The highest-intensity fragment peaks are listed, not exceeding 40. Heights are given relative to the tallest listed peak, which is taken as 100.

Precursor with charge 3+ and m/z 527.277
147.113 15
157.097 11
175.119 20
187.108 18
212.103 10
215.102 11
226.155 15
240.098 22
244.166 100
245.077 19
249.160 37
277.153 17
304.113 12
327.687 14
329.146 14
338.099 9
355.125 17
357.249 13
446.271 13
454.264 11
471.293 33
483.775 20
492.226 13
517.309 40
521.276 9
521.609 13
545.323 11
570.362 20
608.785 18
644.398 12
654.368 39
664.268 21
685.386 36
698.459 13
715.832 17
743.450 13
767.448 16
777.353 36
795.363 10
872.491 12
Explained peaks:
ion	m/z
y(1) +R	175.12
y(4) +SLA	446.27
y(5) +A	517.31
y(6) +H	654.37
y(6) 2+	327.69
y(7) +L	767.45
y(9) 2+ +AQ	483.78
b(2)-NH3	240.10
b(3)-NH3	355.13
b(7)-H2O	795.36
p-H2O 3+	521.28
p-H2O 3+ isotope	521.61
ID: QQDELAQLHASLAR, 90%
Elemental formula: C66H110N22O23; Intensity explained: 29%; Bonds covered: 6 of 13; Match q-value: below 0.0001; Protein match: Nuclear mitotic apparatus protein 1 (NUMA1, A0ABI0P0E9); Observed mass: 1578.809 Da

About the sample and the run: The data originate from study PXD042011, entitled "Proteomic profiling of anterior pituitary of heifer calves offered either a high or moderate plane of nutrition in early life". Species sampled: Bos taurus. Sample conditions: material: anterior pituitary; time: 21 weeks of age. The proteins were cleaved with trypsin. The fragmentation method was HCD, and the measurements were made on Q Exactive HF.